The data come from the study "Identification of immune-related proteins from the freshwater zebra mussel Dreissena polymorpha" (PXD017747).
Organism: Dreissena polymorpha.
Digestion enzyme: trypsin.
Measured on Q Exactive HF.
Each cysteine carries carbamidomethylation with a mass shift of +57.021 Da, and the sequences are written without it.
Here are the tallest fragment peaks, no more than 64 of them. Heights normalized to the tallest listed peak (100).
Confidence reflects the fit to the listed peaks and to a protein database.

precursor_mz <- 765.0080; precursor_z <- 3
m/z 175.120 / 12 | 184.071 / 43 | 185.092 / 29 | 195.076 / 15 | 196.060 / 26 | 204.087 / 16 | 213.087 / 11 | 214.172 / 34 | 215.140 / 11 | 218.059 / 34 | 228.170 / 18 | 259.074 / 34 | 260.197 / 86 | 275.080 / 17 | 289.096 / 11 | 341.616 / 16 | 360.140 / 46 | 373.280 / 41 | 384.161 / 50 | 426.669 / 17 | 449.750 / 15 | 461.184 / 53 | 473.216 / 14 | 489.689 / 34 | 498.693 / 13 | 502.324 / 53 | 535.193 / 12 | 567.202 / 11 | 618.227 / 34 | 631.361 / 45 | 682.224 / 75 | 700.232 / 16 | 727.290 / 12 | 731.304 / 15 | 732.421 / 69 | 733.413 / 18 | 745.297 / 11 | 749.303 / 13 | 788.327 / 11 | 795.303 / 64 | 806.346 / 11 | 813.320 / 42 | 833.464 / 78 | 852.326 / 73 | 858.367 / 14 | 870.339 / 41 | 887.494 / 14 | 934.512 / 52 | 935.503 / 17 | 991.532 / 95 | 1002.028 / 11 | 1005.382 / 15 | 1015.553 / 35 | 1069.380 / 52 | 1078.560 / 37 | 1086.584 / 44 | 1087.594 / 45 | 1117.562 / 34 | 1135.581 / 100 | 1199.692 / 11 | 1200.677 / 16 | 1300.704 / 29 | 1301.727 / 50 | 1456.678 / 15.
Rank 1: EM[Oxidation]GNHDLGCGAGSGTTTEEILK (high)
Modifications: oxidation on M2
Calculated mass: 2291.9998 Da
Bonds covered: 13 of 21
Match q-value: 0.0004
Organism: Dreissena polymorpha
Neutral mass: 2292.002 Da
Peak assignments: y2 (260.197) | y3 (373.280) | y4 (502.324) | y5 (631.361) | y6 (732.421) | y7 (833.464) | y8 (934.512) | y9 (991.532) | y10 (1078.560) | y11 (1135.581) | b6 (700.232) | b7 (813.320) | b8 (870.339) | y11-18 (1117.562) | b2-64 (213.087) | b2-18 (259.074) | b5-18 (567.202) | b6-18 (682.224) | b6-18^2+ (341.616) | b7-18 (795.303) | b8-64 (806.346) | b8-18 (852.326) | b8-18^2+ (426.669) | b10-18 (1069.380) | b10-18^2+ (535.193) | int. GC (218.059) | int. GCG (275.080) | int. CGA (289.096) | int. TEE (360.140)